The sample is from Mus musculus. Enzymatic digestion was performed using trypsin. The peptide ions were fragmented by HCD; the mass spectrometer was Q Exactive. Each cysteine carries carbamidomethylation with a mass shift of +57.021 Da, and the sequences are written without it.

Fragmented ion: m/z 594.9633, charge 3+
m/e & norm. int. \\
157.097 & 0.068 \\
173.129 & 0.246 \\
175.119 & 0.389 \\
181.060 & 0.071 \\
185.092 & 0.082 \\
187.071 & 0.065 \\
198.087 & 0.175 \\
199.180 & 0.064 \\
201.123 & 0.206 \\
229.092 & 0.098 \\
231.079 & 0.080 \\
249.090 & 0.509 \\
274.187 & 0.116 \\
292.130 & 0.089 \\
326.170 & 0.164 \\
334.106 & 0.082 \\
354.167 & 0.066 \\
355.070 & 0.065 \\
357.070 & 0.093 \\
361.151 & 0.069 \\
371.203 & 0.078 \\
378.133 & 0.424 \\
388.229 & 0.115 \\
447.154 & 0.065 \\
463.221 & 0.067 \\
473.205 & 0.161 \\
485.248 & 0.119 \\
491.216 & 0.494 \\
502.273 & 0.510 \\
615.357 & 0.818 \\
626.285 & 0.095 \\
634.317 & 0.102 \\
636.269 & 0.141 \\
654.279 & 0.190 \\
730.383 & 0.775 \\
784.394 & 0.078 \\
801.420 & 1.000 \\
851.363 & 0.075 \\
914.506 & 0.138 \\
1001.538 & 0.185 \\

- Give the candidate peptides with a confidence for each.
  M[Oxidation]TELYQSLADLNNVR
P(correct): 0.99

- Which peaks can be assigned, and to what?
  y1+ = 175.119 | y2+ = 274.187 | y3+ = 388.229 | y4+ = 502.273 | y5+ = 615.357 | y6+ = 730.383 | y7+ = 801.420 | y8+ = 914.506 | y9+ = 1001.538 | b2+ = 249.090 | b3+ = 378.133 | b4+ = 491.216 | b5+ = 654.279 | y3-NH3+ = 371.203 | y4-NH3+ = 485.248 | y7-NH3+ = 784.394 | b2-CH4SO+ = 185.092 | b2-H2O+ = 231.079 | b4-H2O+ = 473.205 | b5-H2O+ = 636.269 | b7-H2O+ = 851.363 | a4+ = 463.221 | a5+ = 626.285 | SL-CO internal = 173.129 | AD internal = 187.071 | SL internal = 201.123 | NN internal = 229.092 | YQ internal = 292.130

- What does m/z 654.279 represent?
  That's b5+ at m/z 654.279, in other words the first 5 residues (MTELY), charge 1+.